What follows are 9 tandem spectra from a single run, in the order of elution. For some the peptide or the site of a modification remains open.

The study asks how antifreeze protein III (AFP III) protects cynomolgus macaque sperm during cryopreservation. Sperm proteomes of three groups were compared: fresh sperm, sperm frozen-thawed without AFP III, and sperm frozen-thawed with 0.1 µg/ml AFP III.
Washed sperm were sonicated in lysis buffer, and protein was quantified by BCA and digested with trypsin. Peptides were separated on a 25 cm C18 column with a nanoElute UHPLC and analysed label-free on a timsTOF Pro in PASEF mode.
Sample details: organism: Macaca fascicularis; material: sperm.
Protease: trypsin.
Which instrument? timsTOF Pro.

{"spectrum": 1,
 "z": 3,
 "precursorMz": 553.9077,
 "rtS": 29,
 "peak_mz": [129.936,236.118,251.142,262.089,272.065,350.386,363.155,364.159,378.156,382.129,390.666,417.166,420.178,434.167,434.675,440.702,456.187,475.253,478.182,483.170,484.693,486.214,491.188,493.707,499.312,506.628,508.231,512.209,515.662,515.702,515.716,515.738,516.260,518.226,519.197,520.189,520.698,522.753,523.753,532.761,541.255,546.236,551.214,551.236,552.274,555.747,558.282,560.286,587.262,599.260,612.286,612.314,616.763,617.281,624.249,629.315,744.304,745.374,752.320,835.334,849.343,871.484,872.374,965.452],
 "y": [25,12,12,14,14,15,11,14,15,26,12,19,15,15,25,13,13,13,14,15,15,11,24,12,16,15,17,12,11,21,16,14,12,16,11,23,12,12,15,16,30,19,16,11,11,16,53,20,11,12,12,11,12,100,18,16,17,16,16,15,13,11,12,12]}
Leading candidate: HEDHPHNYAPANEK with an M+1 precursor (doubtful, 25%)
Interpreted peaks: 558.282 -> y5, 629.315 -> y6 +A, 382.129 -> b3 +HED, 519.197 -> b4 +H, 515.716 -> b8(2+), 551.236 -> b9(2+) +A, 541.255 -> y5-NH3, 752.320 -> y13-H2O(2+), 849.343 -> b7-H2O

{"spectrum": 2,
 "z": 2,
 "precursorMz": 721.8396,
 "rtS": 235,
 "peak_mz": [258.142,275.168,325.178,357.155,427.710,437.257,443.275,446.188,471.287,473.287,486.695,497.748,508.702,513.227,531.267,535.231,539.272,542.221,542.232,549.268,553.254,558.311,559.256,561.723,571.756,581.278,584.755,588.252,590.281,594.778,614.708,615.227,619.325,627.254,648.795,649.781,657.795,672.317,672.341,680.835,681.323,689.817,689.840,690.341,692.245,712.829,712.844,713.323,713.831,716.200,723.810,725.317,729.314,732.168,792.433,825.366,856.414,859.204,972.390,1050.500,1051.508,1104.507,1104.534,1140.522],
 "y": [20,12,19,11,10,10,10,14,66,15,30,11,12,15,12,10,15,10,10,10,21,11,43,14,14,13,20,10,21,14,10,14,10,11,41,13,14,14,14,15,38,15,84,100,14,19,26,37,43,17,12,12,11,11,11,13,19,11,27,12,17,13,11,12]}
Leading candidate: TYQGHHTM[Oxidation]PVQK (confident, 98%)
Elemental formula: C62H95N19O19S
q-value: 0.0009
Order not fixed by the main ion series: T1-Q3, G4-H5, H6-T7
Interpreted peaks: 275.168 -> y2 +QK, 471.287 -> y4 +PV, 856.414 -> y7 +HTM[Oxidation], 1050.500 -> y9 +GH, 825.366 -> b7, 972.390 -> b8 +M[Oxidation], 486.695 -> b8(2+), 535.231 -> b9(2+) +P, 584.755 -> b10(2+) +V, 648.795 -> b11(2+) +Q, 258.142 -> y2-NH3, 792.433 -> y7-CH4SO, 581.278 -> y10-NH3(2+), 1104.507 -> b10-CH4SO, 689.840 -> precursor-CH4SO(2+), 712.844 -> precursor-H2O(2+), 713.323 -> precursor-NH3(2+), 690.341 -> precursor-CH4SO(2+) iso1, 713.831 -> precursor-NH3(2+) iso1

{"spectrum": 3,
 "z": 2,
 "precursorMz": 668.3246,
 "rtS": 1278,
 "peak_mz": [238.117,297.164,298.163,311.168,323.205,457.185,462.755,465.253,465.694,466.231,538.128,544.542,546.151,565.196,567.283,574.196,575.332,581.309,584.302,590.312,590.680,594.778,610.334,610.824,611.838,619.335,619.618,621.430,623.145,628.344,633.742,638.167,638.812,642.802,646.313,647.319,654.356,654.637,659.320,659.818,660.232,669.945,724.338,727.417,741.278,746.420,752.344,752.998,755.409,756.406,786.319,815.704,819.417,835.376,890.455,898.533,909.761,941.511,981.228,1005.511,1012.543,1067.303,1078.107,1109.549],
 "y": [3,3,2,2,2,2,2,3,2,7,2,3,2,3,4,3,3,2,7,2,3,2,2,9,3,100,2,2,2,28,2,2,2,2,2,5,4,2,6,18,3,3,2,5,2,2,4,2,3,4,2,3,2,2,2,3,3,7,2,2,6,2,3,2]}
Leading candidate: RS[Phospho]APFLTPGPGR (tentative, 60%)
Interpreted peaks: 941.511 -> y9, 1012.543 -> y10 +A, 752.344 -> b6, 567.283 -> y6-NH3, 462.755 -> y9-NH3(2+), 297.164 -> b3-H3PO4, 755.409 -> b7-H3PO4, 835.376 -> b7-H2O, 619.335 -> precursor-H3PO4(2+), 659.320 -> precursor-H2O(2+), 659.818 -> precursor-NH3(2+)

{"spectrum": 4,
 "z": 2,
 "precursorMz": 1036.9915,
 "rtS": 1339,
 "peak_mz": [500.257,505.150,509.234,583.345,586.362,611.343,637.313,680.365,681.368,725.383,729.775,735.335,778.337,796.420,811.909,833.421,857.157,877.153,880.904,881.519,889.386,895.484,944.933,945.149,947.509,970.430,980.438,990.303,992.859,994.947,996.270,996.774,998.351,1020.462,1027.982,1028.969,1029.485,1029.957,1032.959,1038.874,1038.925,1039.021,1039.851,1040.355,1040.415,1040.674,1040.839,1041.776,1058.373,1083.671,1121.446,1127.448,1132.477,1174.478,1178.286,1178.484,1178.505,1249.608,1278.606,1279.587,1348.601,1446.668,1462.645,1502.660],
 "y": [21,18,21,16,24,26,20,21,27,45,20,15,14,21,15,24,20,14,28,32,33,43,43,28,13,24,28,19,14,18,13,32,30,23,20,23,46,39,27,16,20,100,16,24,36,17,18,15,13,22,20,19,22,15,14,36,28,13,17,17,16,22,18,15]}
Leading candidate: AIQQGINAVN[Deamidated]QEAMNNTQK (tentative, 45%); or AIQQGINAVNQ[Deamidated]EAMNNTQK (doubtful, 15%)
Localization is not certain.
Interpreted peaks (top candidate): 735.335 -> y6, 1178.505 -> y10, 1348.601 -> y12 +AV, 1462.645 -> y13 +N, 880.904 -> y16(2+) +QGI, 944.933 -> y17(2+) +Q, 611.343 -> b6, 725.383 -> b7 +N, 796.420 -> b8 +A, 895.484 -> b9 +V, 1249.608 -> b12-H2O, 583.345 -> a6, 1027.982 -> precursor-H2O(2+)

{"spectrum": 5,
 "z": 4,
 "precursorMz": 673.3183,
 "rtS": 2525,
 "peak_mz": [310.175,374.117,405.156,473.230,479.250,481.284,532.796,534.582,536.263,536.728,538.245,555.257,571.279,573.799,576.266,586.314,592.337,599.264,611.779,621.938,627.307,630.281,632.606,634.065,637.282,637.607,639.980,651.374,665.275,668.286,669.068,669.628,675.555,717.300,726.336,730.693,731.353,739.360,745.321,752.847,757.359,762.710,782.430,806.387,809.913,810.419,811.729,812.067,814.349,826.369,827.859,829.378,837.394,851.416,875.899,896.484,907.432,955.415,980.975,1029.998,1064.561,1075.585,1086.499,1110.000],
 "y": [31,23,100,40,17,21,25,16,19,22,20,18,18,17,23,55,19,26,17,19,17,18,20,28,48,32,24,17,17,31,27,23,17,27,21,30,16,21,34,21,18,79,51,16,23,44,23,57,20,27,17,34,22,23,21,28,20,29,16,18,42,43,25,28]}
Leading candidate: C[Carbamidomethyl]PFPSRPDN[Deamidated]GFVNHPANPVLYYK (doubtful, 35%)
Interpreted peaks: 310.175 -> y2 +YK, 473.230 -> y3 +Y, 586.314 -> y4 +L, 782.430 -> y6 +PV, 896.484 -> y7 +N, 1064.561 -> y9 +PA, 532.796 -> y9(2+), 809.913 -> y14(2+), 762.710 -> y20(3+), 811.729 -> y21(3+) +F, 405.156 -> b3 +C[Carbamidomethyl]PF, 536.728 -> b9(2+), 745.321 -> b13(2+), 1086.499 -> y19-NH3(2+), 669.068 -> precursor-NH3(4+), 592.337 -> internal PANPVL, 810.419 -> y14(2+) iso1, 812.067 -> y21(3+) iso1

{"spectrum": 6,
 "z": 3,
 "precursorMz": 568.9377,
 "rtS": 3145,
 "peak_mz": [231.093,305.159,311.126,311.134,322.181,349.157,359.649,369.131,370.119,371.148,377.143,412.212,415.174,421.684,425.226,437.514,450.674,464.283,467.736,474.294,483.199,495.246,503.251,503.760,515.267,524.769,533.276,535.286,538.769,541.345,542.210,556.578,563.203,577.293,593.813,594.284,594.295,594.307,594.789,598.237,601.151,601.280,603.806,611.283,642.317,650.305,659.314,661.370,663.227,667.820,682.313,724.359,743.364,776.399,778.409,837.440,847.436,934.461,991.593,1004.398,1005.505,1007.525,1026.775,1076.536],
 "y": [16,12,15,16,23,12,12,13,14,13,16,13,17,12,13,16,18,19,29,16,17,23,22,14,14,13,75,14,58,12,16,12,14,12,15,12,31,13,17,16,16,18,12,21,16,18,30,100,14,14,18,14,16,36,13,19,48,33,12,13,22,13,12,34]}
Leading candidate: ELEEQAASADKPNFR (confident, 99%)
Elemental formula: C72H113N21O27
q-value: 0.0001
Order not fixed by the main ion series: E1-Q5, P12-N13, F14-R15
Interpreted peaks: 322.181 -> y2 +FR, 533.276 -> y4 +PN, 661.370 -> y5 +K, 776.399 -> y6 +D, 847.436 -> y7 +A, 934.461 -> y8 +S, 467.736 -> y8(2+), 1005.505 -> y9 +A, 503.251 -> y9(2+), 1076.536 -> y10 +A, 538.769 -> y10(2+), 305.159 -> y2-NH3, 515.267 -> y4-H2O, 594.295 -> y11-NH3(2+), 483.199 -> b4-H2O, 412.212 -> internal ADKP

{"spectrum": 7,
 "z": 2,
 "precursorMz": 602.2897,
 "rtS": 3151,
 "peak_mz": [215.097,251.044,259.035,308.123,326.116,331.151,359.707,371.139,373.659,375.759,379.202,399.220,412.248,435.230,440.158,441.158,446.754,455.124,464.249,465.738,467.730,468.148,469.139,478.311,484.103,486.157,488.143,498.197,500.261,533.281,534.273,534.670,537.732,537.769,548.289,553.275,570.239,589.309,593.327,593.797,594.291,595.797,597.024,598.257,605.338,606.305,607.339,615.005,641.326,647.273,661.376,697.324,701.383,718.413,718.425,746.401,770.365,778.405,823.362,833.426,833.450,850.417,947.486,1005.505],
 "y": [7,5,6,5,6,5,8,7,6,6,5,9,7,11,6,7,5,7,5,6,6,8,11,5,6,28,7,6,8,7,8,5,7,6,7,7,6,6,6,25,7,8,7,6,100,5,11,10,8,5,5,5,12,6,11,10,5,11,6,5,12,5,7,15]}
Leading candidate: C[Carbamidomethyl]LN[Ammonia-loss]DIGIC[Carbamidomethyl]KK (tentative, 40%)
Interpreted peaks: 605.338 -> y5, 718.425 -> y6 +I, 833.450 -> y7 +D, 465.738 -> y8(2+) +N[Ammonia-loss], 371.139 -> b3 +C[Carbamidomethyl]LN[Ammonia-loss], 486.157 -> b4 +D, 468.148 -> b4-H2O, 469.139 -> b4-NH3, 399.220 -> internal DIGI

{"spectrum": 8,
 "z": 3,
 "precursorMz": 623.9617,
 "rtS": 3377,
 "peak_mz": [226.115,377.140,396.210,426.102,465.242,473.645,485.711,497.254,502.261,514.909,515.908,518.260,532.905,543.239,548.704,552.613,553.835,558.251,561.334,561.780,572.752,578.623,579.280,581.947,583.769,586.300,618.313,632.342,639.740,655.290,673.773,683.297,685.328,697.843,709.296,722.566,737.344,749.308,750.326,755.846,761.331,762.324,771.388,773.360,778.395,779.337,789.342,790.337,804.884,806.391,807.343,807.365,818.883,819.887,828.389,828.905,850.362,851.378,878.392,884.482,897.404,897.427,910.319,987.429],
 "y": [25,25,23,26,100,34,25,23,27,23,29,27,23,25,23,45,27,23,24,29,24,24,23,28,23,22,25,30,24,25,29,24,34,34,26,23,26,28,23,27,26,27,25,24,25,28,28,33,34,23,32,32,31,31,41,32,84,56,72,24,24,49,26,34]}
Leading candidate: unknown

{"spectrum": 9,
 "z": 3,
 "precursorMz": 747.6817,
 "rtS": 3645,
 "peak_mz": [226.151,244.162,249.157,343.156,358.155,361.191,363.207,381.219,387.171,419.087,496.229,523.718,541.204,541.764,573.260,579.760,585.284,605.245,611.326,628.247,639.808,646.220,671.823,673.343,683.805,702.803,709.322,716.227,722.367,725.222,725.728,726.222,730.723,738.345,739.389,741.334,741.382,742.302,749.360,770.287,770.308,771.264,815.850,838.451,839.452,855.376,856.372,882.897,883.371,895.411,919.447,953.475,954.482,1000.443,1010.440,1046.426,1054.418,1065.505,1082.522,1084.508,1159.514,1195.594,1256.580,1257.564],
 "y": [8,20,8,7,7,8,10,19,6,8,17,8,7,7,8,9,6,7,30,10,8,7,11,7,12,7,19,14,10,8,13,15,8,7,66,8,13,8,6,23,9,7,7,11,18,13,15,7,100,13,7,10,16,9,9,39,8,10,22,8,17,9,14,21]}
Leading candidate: C[Pyro-carbamidomethyl]VFEHNIYLEDVQMVHPK (leaning, 70%)
Interpreted peaks: 244.162 -> y2 +PK, 381.219 -> y3 +H, 611.326 -> y5 +MV, 739.389 -> y6 +Q, 838.451 -> y7 +V, 953.475 -> y8 +D, 1082.522 -> y9 +E, 541.764 -> y9(2+), 1195.594 -> y10 +L, 770.287 -> b6, 883.371 -> b7 +I, 1046.426 -> b8 +Y, 523.718 -> b8(2+), 1159.514 -> b9 +L, 815.850 -> b13(2+), 226.151 -> y2-H2O, 722.367 -> y6-NH3, 1065.505 -> y9-NH3, 855.376 -> a7, 343.156 -> internal DVQ, 358.155 -> internal LED, 496.229 -> internal QMVH